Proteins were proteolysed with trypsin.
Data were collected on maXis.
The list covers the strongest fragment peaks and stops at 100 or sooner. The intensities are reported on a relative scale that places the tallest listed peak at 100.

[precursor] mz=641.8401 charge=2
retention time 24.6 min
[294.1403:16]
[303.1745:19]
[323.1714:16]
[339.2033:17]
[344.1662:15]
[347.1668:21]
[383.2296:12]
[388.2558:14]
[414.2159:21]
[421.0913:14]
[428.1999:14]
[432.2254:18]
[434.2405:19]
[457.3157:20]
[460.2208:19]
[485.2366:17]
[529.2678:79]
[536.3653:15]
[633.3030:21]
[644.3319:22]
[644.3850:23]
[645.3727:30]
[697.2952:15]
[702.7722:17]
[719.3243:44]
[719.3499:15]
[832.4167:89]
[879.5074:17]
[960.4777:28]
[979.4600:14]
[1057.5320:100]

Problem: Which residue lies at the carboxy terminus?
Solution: Residue: arginine (R).

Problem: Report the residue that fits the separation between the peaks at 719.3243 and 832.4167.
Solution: The spacing comes out at 113.0924. That corresponds to leucine or isoleucine (L/I), residue mass 113.0841.

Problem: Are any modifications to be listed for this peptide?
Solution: No, nothing to report.

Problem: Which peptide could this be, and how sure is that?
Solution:
1. PKPQLSAEEAGR (99%)

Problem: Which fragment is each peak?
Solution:
* 303.17 = y3
* 432.23 = y4
* 719.32 = y7
* 832.42 = y8
* 960.48 = y9
* 1057.53 = y10
* 529.27 = y10^2
* 414.22 = y4-H2O
* 434.24 = b4-NH3
* 339.20 = int(PQL)

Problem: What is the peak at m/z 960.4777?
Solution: m/z 960.4777 is labelled y9, which refers to the last 9 residues (QLSAEEAGR), charge 1+.

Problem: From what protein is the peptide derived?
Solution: T3F20.1 protein (T3F20.1, Q9LPI3), residues 570 to 581 (not unique: other genes encoding it, 7).

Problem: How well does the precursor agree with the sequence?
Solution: Calc. m/z 641.8411, error -1.6 ppm.

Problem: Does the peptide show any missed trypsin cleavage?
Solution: Missed cleavages: none.